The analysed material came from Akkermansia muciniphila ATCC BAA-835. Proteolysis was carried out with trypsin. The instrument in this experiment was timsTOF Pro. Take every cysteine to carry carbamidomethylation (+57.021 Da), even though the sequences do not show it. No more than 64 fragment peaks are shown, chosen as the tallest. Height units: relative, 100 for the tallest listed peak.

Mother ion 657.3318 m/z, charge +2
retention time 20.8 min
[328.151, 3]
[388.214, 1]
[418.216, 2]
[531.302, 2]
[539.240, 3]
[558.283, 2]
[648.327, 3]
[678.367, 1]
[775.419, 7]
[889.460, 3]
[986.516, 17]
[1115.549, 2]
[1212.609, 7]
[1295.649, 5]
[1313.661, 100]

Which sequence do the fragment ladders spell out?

The precursor ion (m/z 657.3318, charge 2+) has a neutral mass of 1312.649 Da.

y series | from C-terminus | start H2O + H+ (19.018):
y 418.216: +399.198 = a gap (residues unknown)
y 531.302: +113.086 = L/I
y 678.367: +147.065 = F
y 775.419: +97.052 = P
y 889.460: +114.041 = N
y 986.516: +97.056 = P
y 1115.549: +129.033 = E
y 1212.609: +97.060 = P
Step from the last y ion to MH+: 101.05 = T

b ladder, read from the N-terminal end, beginning with a proton (1.007):
b 328.151: +327.144 = a gap (residues unknown)
b 539.240: +211.089 = a mass that would fit N + P

Putting the steps together: TPEPNPFL{399.198}. This is not a full sequence. Mass does not tell L from I, so L stands for either.

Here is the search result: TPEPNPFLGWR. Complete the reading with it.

The gap of 399.198 is GWR, calculated 399.202.
Peptide mass: 1312.656 Da (calculated).

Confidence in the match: 0.99
Assigned peaks: 328.15 b3 | 388.21 y6++ | 418.22 y3 | 531.30 y4 | 539.24 b5 | 558.28 y9++ | 648.33 precursor-H2O++ | 678.37 y5 | 775.42 y6 | 889.46 y7 | 986.52 y8 | 1115.55 y9 | 1212.61 y10 | 1313.66 precursor